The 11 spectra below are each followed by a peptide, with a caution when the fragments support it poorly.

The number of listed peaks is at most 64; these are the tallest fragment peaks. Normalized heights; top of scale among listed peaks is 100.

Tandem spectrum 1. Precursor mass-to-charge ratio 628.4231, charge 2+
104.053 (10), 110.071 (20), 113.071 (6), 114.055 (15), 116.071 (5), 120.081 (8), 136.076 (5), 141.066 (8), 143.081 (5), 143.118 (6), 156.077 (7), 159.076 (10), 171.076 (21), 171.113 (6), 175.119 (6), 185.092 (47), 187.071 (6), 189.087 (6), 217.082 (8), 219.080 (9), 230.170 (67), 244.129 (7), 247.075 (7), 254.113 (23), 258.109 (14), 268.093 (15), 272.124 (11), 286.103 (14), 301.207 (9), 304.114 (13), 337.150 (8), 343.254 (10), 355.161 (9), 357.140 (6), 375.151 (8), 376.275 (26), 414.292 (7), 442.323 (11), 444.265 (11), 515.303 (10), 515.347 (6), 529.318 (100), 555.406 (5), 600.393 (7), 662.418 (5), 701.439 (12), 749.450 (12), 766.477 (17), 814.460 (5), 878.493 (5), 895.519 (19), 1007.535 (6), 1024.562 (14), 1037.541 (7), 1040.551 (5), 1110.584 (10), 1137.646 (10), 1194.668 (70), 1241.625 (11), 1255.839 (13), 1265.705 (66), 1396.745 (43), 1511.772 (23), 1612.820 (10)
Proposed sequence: [TMT6plex]-LVLPVEK[TMT6plex]
Certainty: 75%
Measured neutral mass: 1254.832 Da
Fragment annotation: 230.17 [tag ion]; 343.25 [b1+]; 376.28 [y1+]; 442.32 [b2+]; 555.41 [b3+]; 701.44 [y4+]; 1255.84 [p+]

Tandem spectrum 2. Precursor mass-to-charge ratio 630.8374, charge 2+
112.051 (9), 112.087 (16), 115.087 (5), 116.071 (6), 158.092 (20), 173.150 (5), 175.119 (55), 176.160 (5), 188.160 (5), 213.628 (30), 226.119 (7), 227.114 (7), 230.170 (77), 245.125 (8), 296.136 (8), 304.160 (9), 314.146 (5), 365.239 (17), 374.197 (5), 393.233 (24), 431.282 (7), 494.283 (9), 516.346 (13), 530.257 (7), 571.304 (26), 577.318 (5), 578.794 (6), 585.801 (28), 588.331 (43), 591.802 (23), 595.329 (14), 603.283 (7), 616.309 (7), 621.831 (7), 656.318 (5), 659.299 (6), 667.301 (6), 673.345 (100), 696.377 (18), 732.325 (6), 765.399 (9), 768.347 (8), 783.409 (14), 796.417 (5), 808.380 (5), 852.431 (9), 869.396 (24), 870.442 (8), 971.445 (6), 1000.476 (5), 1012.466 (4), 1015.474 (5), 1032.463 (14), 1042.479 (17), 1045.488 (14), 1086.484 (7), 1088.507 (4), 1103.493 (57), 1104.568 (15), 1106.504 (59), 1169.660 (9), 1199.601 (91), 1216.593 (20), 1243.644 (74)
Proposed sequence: [TMT6plex]-SRDPQLC[Carbamidomethyl]R
Certainty: 80%
Measured neutral mass: 1259.660 Da
Fragment annotation: 112.09 [R-NH3 immonium]; 158.09 [y1-NH3+]; 175.12 [y1+]; 230.17 [tag ion]; 571.30 [b3-NH3+]; 588.33 [b3+]; 621.83 [p-H2O++]; 656.32 [y5-NH3+]; 673.35 [y5+]; 796.42 [b5-NH3+]

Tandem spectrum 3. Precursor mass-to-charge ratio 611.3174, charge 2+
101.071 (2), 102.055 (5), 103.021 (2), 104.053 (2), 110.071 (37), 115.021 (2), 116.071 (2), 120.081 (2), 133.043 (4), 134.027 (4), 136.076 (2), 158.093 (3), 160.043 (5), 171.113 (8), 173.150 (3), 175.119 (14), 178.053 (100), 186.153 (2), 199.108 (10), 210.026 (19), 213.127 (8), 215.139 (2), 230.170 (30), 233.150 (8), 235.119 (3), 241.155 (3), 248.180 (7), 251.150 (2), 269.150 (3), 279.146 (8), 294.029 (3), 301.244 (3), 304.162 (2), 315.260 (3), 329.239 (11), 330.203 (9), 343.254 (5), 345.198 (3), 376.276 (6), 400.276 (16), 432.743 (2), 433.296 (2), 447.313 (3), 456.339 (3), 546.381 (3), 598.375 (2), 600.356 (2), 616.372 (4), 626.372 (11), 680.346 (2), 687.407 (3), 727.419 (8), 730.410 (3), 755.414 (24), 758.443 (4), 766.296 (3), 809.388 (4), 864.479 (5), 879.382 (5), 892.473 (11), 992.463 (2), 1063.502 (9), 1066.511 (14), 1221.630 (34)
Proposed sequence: [TMT6plex]-LLC[Carbamidomethyl]AAC[Carbamidomethyl]ER
Certainty: 90%
PTMs: a TMT 6/10/11-plex tag on the N-terminus, carbamidomethylation on C3 and carbamidomethylation on C6
Monoisotopic mass: 1220.6209 Da
Precursor error: -0.5 ppm
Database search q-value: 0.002
Measured neutral mass: 1220.620 Da
Order taken from the database: none
Fragment annotation: 102.06 [E immonium]; 133.04 [C(cam) immonium]; 158.09 [y1-NH3+]; 175.12 [y1+]; 230.17 [tag ion]; 304.16 [y2+]; 315.26 [a1+]; 343.25 [b1+]; 456.34 [b2+]; 616.37 [b3+]; 687.41 [b4+]; 758.44 [b5+]; 766.30 [y6+]; 879.38 [y7+]; 1221.63 [p+]

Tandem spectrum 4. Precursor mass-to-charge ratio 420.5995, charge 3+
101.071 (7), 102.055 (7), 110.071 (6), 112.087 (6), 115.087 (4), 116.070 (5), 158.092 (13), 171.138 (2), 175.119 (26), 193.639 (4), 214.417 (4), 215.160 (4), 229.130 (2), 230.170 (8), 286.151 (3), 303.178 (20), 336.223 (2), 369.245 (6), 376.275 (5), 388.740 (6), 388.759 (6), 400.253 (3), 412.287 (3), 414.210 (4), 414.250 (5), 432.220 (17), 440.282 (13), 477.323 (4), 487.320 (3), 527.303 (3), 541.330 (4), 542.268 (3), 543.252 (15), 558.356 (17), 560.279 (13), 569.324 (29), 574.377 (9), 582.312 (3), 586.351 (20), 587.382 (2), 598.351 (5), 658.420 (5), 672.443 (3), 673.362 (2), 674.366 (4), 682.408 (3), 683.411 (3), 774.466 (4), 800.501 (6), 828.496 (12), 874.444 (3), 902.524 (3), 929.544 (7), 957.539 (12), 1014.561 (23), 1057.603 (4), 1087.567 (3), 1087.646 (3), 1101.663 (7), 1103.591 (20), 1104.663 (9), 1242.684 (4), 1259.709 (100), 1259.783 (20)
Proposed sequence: [TMT6plex]-RTQAPTK[TMT6plex]
Certainty: 90%
PTMs: a TMT 6/10/11-plex tag on the N-terminus and a TMT 6/10/11-plex tag on K7
Monoisotopic mass: 1258.7763 Da
Precursor error: +0.3 ppm
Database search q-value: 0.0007
Measured neutral mass: 1258.777 Da
Order taken from the database: Q3-A4
Fragment annotation: 101.07 [Q immonium]; 112.09 [R-NH3 immonium]; 193.64 [b1++]; 230.17 [tag ion]; 376.28 [y1+]; 477.32 [y2+]; 487.32 [b2+]; 574.38 [y3+]; 587.38 [a3+]; 598.35 [b3-NH3+]; 1259.78 [p+]

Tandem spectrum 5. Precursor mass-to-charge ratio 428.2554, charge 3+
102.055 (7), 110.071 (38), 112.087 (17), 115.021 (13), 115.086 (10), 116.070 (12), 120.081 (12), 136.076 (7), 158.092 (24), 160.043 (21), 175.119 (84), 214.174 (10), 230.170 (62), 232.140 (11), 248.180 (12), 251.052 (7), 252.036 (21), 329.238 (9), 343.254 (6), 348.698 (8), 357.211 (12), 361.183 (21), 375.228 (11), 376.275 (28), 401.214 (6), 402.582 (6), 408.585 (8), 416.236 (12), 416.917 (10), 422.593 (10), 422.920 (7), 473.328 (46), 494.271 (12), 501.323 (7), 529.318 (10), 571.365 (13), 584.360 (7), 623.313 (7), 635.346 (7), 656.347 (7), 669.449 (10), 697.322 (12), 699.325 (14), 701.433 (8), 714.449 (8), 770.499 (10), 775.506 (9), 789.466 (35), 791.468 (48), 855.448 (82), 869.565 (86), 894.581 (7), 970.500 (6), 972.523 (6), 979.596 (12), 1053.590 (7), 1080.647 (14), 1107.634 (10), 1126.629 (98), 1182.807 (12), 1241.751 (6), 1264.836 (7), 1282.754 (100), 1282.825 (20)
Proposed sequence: [TMT6plex]-K[TMT6plex]STFGER
Certainty: 90%
PTMs: a TMT 6/10/11-plex tag on the N-terminus and a TMT 6/10/11-plex tag on K1
Monoisotopic mass: 1281.7447 Da
Precursor error: -0.2 ppm
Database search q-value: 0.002
Measured neutral mass: 1281.744 Da
Order taken from the database: K1-T3
Fragment annotation: 102.06 [E immonium]; 112.09 [R-NH3 immonium]; 120.08 [F immonium]; 158.09 [y1-NH3+]; 175.12 [y1+]; 230.17 [tag ion]; 361.18 [y3+]; 775.51 [b3+]; 979.60 [b5+]; 1282.75 [p+]

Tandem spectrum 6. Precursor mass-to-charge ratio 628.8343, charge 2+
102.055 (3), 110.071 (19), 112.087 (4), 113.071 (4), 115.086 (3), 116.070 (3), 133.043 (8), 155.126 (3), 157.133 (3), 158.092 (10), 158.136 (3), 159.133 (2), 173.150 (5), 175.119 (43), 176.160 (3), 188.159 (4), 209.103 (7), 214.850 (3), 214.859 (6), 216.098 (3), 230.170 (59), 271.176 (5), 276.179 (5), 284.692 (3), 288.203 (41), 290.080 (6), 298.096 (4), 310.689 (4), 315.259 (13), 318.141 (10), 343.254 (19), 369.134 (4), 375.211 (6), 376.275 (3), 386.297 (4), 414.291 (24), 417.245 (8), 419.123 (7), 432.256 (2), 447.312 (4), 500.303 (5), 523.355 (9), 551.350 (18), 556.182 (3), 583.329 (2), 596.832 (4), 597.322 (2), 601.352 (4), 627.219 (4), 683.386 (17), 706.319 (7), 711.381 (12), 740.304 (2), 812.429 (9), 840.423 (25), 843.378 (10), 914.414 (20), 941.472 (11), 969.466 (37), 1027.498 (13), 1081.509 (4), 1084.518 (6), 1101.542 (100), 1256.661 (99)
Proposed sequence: [TMT6plex]-LAHC[Carbamidomethyl]EELR
Certainty: 99%
PTMs: a TMT 6/10/11-plex tag on the N-terminus and carbamidomethylation on C4
Monoisotopic mass: 1255.6546 Da
Precursor error: -0.4 ppm
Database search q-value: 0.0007
Measured neutral mass: 1255.654 Da
Order taken from the database: none
Fragment annotation: 102.06 [E immonium]; 110.07 [H immonium]; 112.09 [R-NH3 immonium]; 133.04 [C(cam) immonium]; 158.09 [y1-NH3+]; 175.12 [y1+]; 209.10 [internal AH]; 230.17 [tag ion]; 271.18 [y2-NH3+]; 288.20 [y2+]; 290.08 [internal C[Carbamidomethyl]E]; 298.10 [internal HC[Carbamidomethyl]]; 315.26 [a1+]; 343.25 [b1+]; 369.13 [internal AHC[Carbamidomethyl]]; 386.30 [a2+]; 414.29 [b2+]; 417.25 [y3+]; 419.12 [internal C[Carbamidomethyl]EE]; 523.36 [a3+]; 551.35 [b3+]; 556.18 [internal HC[Carbamidomethyl]EE]; 683.39 [a4+]; 706.32 [y5+]; 711.38 [b4+]; 812.43 [a5+]; 840.42 [b5+]; 843.38 [y6+]; 914.41 [y7+]; 941.47 [a6+]; 969.47 [b6+]; 1256.66 [p+]

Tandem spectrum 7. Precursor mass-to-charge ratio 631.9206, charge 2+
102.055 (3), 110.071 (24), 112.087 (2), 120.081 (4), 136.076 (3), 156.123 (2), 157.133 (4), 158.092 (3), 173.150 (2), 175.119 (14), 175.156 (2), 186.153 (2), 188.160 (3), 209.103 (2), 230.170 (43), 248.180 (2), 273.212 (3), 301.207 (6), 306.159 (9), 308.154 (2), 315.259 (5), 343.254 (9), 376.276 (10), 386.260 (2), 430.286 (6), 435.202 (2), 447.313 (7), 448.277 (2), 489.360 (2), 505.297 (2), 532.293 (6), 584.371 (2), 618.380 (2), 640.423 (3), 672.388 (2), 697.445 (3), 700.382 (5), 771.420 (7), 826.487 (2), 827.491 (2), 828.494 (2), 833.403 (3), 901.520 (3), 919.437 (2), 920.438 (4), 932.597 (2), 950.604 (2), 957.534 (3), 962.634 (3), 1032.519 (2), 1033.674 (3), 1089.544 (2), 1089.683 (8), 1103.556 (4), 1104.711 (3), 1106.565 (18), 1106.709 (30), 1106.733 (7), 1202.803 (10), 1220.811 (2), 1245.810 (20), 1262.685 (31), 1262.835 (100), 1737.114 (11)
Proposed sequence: [TMT6plex]-AFGILK[TMT6plex]R
Certainty: 90%
PTMs: a TMT 6/10/11-plex tag on the N-terminus and a TMT 6/10/11-plex tag on K6
Monoisotopic mass: 1261.8276 Da
Precursor error: -0.8 ppm
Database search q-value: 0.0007
Measured neutral mass: 1261.827 Da
Order taken from the database: L5-K6
Fragment annotation: 112.09 [R-NH3 immonium]; 120.08 [F immonium]; 158.09 [y1-NH3+]; 175.12 [y1+]; 230.17 [tag ion]; 273.21 [a1+]; 301.21 [b1+]; 448.28 [b2+]; 505.30 [b3+]; 618.38 [b4+]; 962.63 [y6+]; 1262.84 [p+]

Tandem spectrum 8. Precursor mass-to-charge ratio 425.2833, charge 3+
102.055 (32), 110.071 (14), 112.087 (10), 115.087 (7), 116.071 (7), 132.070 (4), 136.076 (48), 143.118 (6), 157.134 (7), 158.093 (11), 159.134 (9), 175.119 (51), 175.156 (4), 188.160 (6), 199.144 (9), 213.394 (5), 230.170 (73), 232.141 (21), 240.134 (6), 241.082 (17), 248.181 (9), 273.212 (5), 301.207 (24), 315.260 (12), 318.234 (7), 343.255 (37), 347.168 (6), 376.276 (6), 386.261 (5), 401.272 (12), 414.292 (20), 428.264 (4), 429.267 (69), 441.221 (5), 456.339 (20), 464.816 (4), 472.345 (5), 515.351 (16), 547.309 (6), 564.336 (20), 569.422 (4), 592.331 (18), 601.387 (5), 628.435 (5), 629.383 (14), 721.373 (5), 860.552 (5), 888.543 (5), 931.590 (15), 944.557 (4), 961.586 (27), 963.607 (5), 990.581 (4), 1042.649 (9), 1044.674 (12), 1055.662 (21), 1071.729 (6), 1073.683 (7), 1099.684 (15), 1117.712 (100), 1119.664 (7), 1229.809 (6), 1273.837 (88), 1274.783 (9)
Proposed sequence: [TMT6plex]-LANTLK[TMT6plex]R
Certainty: 90%
PTMs: a TMT 6/10/11-plex tag on the N-terminus and a TMT 6/10/11-plex tag on K6
Monoisotopic mass: 1272.8284 Da
Precursor error: -0.2 ppm
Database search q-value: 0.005
Measured neutral mass: 1272.828 Da
Order taken from the database: N3-T4, L5-K6
Fragment annotation: 112.09 [R-NH3 immonium]; 158.09 [y1-NH3+]; 175.12 [y1+]; 230.17 [tag ion]; 315.26 [a1+]; 343.26 [b1+]; 414.29 [b2+]; 515.35 [y2-NH3+]; 601.39 [a4+]; 628.44 [y3-NH3+]; 629.38 [b4+]; 860.55 [y5+]; 931.59 [y6+]; 1273.84 [p+]

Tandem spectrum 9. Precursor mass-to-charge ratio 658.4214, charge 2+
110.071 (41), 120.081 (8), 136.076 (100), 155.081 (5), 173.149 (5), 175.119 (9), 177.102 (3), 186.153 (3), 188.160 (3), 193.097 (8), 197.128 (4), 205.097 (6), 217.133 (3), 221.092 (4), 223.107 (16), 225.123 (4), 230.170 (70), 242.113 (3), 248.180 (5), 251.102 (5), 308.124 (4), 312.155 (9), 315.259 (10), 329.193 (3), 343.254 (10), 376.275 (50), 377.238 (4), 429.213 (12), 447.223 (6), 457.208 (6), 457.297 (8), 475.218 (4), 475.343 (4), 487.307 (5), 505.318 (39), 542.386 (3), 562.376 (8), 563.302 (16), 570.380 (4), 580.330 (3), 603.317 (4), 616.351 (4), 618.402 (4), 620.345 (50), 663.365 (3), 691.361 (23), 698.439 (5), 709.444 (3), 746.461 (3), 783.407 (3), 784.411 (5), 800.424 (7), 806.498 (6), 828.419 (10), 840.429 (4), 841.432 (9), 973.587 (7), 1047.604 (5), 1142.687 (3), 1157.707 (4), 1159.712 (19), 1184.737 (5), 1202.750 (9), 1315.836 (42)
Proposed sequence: [TMT6plex]-LQVQLEK[TMT6plex]
Certainty: 60%
Measured neutral mass: 1314.828 Da
Fragment annotation: 230.17 [tag ion]; 315.26 [a1+]; 343.25 [b1+]; 376.28 [y1+]; 487.31 [y2-H2O+]; 505.32 [y2+]; 542.39 [a3+]; 570.38 [b3+]; 618.40 [y3+]; 698.44 [b4+]; 746.46 [y4+]; 973.59 [y6+]; 1315.84 [p+]

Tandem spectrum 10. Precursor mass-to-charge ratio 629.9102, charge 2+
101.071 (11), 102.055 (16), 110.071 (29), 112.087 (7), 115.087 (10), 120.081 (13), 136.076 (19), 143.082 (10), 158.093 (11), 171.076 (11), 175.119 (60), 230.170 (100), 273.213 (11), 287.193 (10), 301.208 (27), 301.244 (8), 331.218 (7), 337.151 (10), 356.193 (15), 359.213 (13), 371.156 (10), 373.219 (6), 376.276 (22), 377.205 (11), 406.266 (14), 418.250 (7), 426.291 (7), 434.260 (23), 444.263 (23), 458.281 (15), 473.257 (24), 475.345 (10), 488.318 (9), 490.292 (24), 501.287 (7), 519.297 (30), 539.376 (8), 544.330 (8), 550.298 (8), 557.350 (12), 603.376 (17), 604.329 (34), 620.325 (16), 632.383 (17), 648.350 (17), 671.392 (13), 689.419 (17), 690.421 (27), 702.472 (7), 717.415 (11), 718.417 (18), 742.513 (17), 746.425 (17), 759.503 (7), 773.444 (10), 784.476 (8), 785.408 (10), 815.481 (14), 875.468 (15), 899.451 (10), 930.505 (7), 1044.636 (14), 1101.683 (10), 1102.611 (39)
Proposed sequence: [TMT6plex]-EVVNIVK[TMT6plex]
Certainty: 90%
PTMs: a TMT 6/10/11-plex tag on the N-terminus and a TMT 6/10/11-plex tag on K7
Monoisotopic mass: 1257.8062 Da
Precursor error: -0.3 ppm
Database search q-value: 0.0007
Measured neutral mass: 1257.806 Da
Order taken from the database: none
Fragment annotation: 102.06 [E immonium]; 230.17 [tag ion]; 331.22 [a1+]; 359.21 [b1+]; 376.28 [y1+]; 458.28 [b2+]; 475.35 [y2+]; 557.35 [b3+]; 671.39 [b4+]; 702.47 [y4+]; 784.48 [b5+]

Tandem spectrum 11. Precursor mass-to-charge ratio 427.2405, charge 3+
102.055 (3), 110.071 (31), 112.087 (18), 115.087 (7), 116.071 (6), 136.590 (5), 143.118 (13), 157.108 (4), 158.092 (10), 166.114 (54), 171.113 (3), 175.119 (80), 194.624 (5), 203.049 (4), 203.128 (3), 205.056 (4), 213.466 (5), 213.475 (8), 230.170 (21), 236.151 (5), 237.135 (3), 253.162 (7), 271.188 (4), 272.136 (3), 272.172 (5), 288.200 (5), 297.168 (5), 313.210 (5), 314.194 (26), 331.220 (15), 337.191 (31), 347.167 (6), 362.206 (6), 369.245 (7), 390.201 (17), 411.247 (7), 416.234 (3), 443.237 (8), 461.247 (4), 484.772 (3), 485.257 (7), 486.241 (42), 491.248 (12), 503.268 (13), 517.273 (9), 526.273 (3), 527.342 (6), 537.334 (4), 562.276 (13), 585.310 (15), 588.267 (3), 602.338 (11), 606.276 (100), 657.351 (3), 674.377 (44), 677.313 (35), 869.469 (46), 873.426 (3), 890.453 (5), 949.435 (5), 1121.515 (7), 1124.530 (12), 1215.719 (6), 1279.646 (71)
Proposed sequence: [TMT6plex]-RPAAEDVHR
Certainty: 95%
PTMs: a TMT 6/10/11-plex tag on the N-terminus
Monoisotopic mass: 1278.6996 Da
Precursor error: +0.1 ppm
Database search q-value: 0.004
Measured neutral mass: 1278.700 Da
Order taken from the database: R1-E5
Fragment annotation: 102.06 [E immonium]; 110.07 [H immonium]; 112.09 [R-NH3 immonium]; 157.11 [y1-H2O+]; 158.09 [y1-NH3+]; 175.12 [y1+]; 230.17 [tag ion]; 411.25 [y3+]; 484.77 [b7++]; 526.27 [y4+]; 537.33 [b3-NH3+]; 869.47 [b6+]

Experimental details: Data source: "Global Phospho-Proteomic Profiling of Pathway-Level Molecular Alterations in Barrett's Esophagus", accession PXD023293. Sample organism: Homo sapiens. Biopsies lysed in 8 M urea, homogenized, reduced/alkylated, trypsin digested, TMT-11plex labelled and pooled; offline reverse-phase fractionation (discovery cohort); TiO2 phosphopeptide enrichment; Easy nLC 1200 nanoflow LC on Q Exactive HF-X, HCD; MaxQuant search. Enzymatic digestion was performed using trypsin. Which instrument? Q Exactive HF-X. Fragments with a clear isotope pattern were recalculated as singly charged ions.